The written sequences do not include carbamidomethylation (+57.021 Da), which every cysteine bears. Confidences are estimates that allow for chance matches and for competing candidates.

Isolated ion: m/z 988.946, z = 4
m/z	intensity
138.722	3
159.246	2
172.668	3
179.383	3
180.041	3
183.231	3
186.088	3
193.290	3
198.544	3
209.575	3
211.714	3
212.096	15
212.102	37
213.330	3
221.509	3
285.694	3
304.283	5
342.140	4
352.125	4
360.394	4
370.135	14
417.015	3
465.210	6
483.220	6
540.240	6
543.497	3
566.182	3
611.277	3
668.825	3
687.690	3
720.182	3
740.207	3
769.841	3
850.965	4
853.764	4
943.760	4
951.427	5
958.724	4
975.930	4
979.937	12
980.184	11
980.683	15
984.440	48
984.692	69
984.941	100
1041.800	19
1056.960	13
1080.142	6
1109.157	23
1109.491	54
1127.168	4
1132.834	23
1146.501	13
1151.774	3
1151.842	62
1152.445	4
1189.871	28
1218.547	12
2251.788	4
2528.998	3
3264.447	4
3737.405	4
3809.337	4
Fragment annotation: 769.841 -> y13^2+ | 951.427 -> y26^3+ | 1041.800 -> y29^3+ +GVD | 1080.142 -> y30^3+ +D | 1109.157 -> y31^3+ +S | 1132.834 -> y32^3+ +A | 1151.842 -> y33^3+ +G | 1218.547 -> y35^3+ +SL | 186.088 -> b2 +QG | 984.941 -> b20^2+ | 1056.960 -> b22^2+ +GS | 370.135 -> b4-17 | 483.220 -> b5-17 | 540.240 -> b6-17 | 611.277 -> b7-17 | 975.930 -> b20-18^2+ | 984.440 -> prec-18^4+ | 984.692 -> prec-17^4+ | 212.102 -> int. PN | 1109.491 -> y31^3+ iso1
Proposed peptide: QGNSLGASDGVDNTVRPGDQGSSSQPNSEERGENTSYR
Match probability: 0.90
Modifications: none
Protein: Holliday junction recognition protein (HJURP, Q8NCD3)
Location: 694-731
Organism: Homo sapiens

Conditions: Organism of origin: Homo sapiens. Sample details: strain: U2OS; material: cells; method: Q Exactive HF. Cleavage enzyme: trypsin. Spectra were acquired by HCD fragmentation.